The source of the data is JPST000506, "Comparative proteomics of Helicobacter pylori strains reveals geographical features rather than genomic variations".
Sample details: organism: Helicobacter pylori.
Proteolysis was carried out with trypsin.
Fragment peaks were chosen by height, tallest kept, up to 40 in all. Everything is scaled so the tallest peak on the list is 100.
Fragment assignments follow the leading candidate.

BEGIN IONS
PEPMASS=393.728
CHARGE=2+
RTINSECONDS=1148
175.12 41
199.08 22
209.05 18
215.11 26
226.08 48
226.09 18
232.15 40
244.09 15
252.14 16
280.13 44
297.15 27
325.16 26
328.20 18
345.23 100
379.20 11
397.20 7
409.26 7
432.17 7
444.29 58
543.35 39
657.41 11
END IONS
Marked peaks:
y1	175.12
y3	345.23
y4	444.29
y6	657.41
b2	244.09
y3-NH3	328.20
ID: ENVVLGR
Certainty: 99%
Could also be: none
Monoisotopic mass: 785.4396 Da | Backbone bonds with an ion: 5 of 6 | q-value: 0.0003 | From protein: Bifunctional DNA-directed RNA polymerase subunit beta-beta' (rpoBC, O25806) | Species: Helicobacter pylori | Order not shown by the fragments: L5-G6